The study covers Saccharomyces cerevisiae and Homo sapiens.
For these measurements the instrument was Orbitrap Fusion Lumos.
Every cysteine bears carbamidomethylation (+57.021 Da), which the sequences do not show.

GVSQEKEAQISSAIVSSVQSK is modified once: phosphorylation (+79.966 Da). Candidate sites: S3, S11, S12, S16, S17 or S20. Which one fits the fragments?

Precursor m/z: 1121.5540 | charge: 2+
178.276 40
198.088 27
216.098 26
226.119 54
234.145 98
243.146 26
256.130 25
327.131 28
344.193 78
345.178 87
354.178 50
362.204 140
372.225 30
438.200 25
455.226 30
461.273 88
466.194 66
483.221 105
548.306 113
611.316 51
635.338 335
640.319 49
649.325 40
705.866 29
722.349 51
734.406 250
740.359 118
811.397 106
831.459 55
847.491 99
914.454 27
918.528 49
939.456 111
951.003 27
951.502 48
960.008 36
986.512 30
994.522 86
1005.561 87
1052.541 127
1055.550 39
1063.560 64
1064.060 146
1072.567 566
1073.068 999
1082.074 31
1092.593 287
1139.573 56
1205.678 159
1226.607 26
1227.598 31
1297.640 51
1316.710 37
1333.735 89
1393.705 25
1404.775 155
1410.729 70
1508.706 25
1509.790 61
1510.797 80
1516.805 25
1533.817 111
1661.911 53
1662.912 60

S3 accounts for y11 at 1092.593, y12 at 1205.678 and y14 at 1404.775, which S11 cannot do. Take y11 at 1092.593, y12 at 1205.678 and y14 at 1404.775: this evidence fits S3 and not S12. The assignment to S3 agrees with y6 at 635.338, y7 at 734.406 and y11 at 1092.593, while the assignment to S16 does not. site: S3 | peptide: GVS[+79.9663]QEKEAQISSAIVSSVQSK.

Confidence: 0.99
Fragment assignments: internal QS-H2O (198.088), internal QS (216.098), b3-H3PO4 (226.119), y2 (234.145), y3-H2O (344.193), y3-NH3 (345.178), b4-H3PO4 (354.178), y3 (362.204), y4 (461.273), b5-H3PO4 (483.221), y5 (548.306), b6-H3PO4 (611.316), y6 (635.338), b13-H3PO4^2 (649.325), b14-H3PO4^2 (705.866), y7 (734.406), b7-H3PO4 (740.359), b8-H3PO4 (811.397), y16^2 (831.459), y8 (847.491), y9 (918.528), b9-H3PO4 (939.456), y18-H2O^2 (951.003), y18-NH3^2 (951.502), y18^2 (960.008), y19-H3PO4^2 (994.522), y10 (1005.561), b10-H3PO4 (1052.541), parent-H3PO4^2 (1072.567), parent-H3PO4^2+i (1073.068), y11 (1092.593), b11-H3PO4 (1139.573), y12 (1205.678), b12-H3PO4 (1226.607), b12-H3PO4+i (1227.598), b13-H3PO4 (1297.640), y13-NH3 (1316.710), y13 (1333.735), y14 (1404.775), b14-H3PO4 (1410.729), b14 (1508.706), b15-H3PO4 (1509.790), b15-H3PO4+i (1510.797), y15 (1533.817), y16 (1661.911), y16+i (1662.912)